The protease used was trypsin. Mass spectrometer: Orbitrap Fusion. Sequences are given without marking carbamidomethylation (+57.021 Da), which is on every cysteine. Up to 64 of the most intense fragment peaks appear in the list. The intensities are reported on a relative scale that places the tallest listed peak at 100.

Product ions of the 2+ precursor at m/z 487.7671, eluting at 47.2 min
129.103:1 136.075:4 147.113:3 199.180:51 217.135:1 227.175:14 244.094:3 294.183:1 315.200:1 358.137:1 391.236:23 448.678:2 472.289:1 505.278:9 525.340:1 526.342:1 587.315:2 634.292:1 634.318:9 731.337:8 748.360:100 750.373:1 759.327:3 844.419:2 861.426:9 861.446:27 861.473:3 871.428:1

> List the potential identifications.
LLNENPFK (confidence 99%)

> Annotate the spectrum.
129.103 → y1-H2O
147.113 → y1
199.180 → a2
227.175 → b2
244.094 → internal NE
294.183 → y2
358.137 → internal NEN
391.236 → y3
505.278 → y4
634.318 → y5
731.337 → y6-NH3
748.360 → y6
844.419 → y7-NH3
861.446 → y7

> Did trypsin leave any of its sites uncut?
It has none.